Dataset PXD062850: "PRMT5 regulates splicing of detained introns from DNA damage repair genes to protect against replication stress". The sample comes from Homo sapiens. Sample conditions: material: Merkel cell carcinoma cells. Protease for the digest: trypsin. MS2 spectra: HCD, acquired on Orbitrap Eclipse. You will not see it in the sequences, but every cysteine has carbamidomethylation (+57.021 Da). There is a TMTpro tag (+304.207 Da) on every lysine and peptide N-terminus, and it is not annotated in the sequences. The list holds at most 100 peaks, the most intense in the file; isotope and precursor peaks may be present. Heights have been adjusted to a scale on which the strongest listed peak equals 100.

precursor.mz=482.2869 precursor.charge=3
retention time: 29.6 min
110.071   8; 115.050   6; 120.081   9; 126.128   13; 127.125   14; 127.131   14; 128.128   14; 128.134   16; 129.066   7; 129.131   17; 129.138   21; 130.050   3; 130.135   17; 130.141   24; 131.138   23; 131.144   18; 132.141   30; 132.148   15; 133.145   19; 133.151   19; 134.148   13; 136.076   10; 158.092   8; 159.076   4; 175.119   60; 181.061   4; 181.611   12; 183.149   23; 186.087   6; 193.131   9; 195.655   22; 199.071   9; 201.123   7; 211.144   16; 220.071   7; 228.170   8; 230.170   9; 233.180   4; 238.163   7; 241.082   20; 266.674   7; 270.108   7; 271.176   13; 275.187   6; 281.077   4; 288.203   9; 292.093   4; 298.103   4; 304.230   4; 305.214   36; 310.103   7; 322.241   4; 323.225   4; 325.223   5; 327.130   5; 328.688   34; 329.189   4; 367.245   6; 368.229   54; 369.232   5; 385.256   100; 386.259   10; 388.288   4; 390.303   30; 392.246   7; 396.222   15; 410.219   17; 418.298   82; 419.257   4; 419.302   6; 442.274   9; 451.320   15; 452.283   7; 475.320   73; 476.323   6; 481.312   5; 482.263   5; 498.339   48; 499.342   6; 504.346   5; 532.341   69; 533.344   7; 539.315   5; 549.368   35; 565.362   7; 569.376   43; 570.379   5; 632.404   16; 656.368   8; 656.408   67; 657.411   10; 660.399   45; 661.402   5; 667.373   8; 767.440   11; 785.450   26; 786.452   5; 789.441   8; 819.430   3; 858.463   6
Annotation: 175.12 y1 +R; 288.20 y2 +L; 385.26 y3 +P; 193.13 y3^2; 498.34 y4 +L; 569.38 y5 +A; 656.41 y6 +S; 785.45 y7 +E; 418.30 b1 +I; 475.32 b2 +G; 532.34 b3 +G; 660.40 b4 +Q; 789.44 b5 +E; 158.09 y1-17; 271.18 y2-17; 367.25 y3-18; 368.23 y3-17; 767.44 y7-18; 858.46 b6-18; 390.30 a1; 504.35 a3; 632.40 a4; 115.05 internal-GG; 159.08 internal-SA; 183.15 internal-LP-28; 186.09 internal-GQ; 211.14 internal-LP; 305.21 intact tag; 126.13 reporter; 127.13 reporter; 127.13 reporter; 128.13 reporter; 128.13 reporter; 129.13 reporter; 129.14 reporter; 130.14 reporter; 130.14 reporter; 131.14 reporter; 131.14 reporter; 132.14 reporter; 132.15 reporter; 133.15 reporter; 133.15 reporter; 134.15 reporter; 369.23 y3-17 13C; 386.26 y3 13C; 419.30 b1 13C; 476.32 b2 13C; 499.34 y4 13C; 533.34 b3 13C; 570.38 y5 13C; 657.41 y6 13C; 661.40 b4 13C; 786.45 y7 13C
Assignment: IGGQESALPLR (confidence 0.99)
Mods: only the fixed ones | Molecular formula: C57[13C]7H110N16[15N]2O19 | Calculated monoisotopic mass: 1443.8370 Da | Mass error: +1.3 ppm | Explained intensity: 76% | Cleavages seen: 10 of 10 | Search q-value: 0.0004 | From protein: 2-oxoglutarate dehydrogenase complex component E1 (OGDH, Q02218) | Protein's organism: Homo sapiens | Neutral mass: 1443.839 Da